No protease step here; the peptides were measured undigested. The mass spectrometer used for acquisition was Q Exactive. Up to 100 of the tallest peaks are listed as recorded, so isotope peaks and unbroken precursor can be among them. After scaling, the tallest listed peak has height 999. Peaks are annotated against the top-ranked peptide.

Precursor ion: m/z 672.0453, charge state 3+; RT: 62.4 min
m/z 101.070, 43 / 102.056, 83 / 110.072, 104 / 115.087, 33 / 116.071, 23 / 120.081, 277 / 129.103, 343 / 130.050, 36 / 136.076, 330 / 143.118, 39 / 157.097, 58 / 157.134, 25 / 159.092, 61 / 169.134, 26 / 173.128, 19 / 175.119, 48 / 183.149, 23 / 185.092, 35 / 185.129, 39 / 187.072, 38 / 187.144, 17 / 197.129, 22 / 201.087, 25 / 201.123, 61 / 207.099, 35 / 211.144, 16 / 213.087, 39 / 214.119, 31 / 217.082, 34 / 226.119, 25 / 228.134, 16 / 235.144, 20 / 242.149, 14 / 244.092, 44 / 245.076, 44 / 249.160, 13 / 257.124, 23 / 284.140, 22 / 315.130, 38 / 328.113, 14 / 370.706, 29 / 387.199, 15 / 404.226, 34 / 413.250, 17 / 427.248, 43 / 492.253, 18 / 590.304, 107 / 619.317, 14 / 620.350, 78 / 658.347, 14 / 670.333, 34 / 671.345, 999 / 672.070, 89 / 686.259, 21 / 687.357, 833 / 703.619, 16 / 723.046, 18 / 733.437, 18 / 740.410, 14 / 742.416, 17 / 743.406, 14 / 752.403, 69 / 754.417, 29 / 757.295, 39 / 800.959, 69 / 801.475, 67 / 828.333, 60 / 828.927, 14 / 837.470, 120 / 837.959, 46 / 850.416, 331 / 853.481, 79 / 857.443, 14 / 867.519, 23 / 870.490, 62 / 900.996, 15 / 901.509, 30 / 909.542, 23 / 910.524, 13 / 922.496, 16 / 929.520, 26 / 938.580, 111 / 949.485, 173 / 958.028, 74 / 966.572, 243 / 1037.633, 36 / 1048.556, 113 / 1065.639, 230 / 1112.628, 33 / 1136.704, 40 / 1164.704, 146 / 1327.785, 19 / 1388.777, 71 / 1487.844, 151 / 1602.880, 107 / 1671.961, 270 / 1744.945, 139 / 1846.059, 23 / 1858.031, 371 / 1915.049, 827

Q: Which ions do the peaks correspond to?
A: 687.357 (y5) | 1915.049 (y17) | 1858.031 (y16) | 129.103 (a2) | 850.416 (y6) | 136.076 (imm. Y) | 1671.961 (y14) | 966.572 (b10) | 1065.639 (b11) | 949.485 (y7) | 1487.844 (y12) | 1164.704 (b12) | 1048.556 (y8) | 938.580 (a10) | 590.304 (y4) | 102.056 (imm. E) | 853.481 (b9) | 958.028 (y17²⁺) | 800.959 (y13²⁺) | 159.092 (imm. W) | 157.097 (b2) | 175.119 (y1) | 244.092 (int(GGE)) | 427.248 (b9²⁺) | 101.070 (imm. Q) | 185.129 (int(AL)) | 187.072 (int(GE)) | 315.130 (int(GGEA)) | 404.226 (y3) | 670.333 (y5-NH3) | 214.119 (b3) | 370.706 (b8²⁺) | 929.520 (y16²⁺) | 201.087 (int(EA)) | 157.134 (int(AL-CO)) | 284.140 (int(PW)) | 1327.785 (b13) | 900.996 (y15²⁺) | 387.199 (y3-NH3) | 740.410 (b8) | 242.149 (int(ALG))

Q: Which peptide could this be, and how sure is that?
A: VGGEALGRLLVVYPWTQR (prob. 99%)

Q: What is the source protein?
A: Hemoglobin subunit beta-2 (Hbb-b2, P02089), residues 24 to 41 (shared; other genes: 8).